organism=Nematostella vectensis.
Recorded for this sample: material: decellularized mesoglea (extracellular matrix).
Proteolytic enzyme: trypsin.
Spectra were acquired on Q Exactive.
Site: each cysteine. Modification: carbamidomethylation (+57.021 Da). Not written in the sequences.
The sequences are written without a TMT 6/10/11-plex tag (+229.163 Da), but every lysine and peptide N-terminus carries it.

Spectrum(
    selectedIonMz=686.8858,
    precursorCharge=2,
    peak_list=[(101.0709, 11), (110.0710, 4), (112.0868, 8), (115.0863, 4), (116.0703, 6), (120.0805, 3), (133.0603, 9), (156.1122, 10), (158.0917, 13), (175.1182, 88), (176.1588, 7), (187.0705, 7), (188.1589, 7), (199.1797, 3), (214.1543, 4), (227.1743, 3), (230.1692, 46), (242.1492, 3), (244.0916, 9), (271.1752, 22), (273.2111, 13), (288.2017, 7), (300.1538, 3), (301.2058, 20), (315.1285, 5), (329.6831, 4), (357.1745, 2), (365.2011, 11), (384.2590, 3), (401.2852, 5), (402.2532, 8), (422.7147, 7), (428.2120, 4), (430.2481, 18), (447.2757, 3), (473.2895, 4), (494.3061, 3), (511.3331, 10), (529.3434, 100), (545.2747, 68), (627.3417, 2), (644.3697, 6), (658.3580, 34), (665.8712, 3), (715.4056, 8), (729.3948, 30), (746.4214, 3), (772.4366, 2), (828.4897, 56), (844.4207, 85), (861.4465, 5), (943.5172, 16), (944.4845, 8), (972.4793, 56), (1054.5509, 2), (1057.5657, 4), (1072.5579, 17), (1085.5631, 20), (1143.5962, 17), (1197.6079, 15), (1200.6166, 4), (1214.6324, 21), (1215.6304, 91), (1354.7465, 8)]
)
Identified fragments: {"175.1182": "y1 +R", "288.2017": "y2 +L", "401.2852": "y3 +I", "529.3434": "y4 +Q", "644.3697": "y5 +D", "715.4056": "y6 +A", "828.4897": "y7 +L", "943.5172": "y8 +D", "1072.5579": "y9 +E", "301.2058": "b1 +A", "430.2481": "b2 +E", "545.2747": "b3 +D", "658.3580": "b4 +L", "729.3948": "b5 +A", "844.4207": "b6 +D", "972.4793": "b7 +Q", "1085.5631": "b8 +I", "158.0917": "y1-NH3", "271.1752": "y2-NH3", "384.2590": "y3-NH3", "511.3331": "y4-H2O", "627.3417": "y5-NH3", "1054.5509": "y9-H2O", "273.2111": "a1", "402.2532": "a2", "944.4845": "a7", "1057.5657": "a8", "187.0705": "int AD", "199.1797": "int IL-CO", "214.1543": "int QI-CO", "227.1743": "int IL", "242.1492": "int QI", "244.0916": "int DQ", "300.1538": "int DLA", "315.1285": "int ADQ", "357.1745": "int DQI", "428.2120": "int LADQ", "101.0709": "imm Q", "112.0868": "imm R-NH3", "230.1692": "cleaved tag"}
Peptide candidates:
- AEDLADQILR (confidence 99%)
Modifications: only the fixed ones
Formula: C56[13C]4H102N15[15N]O20
Calculated monoisotopic mass: 1371.7561 Da
Bonds covered: 9 of 9
Protein's organism: Nematostella vectensis
Neutral mass: 1371.757 Da
Order not shown by the fragments: none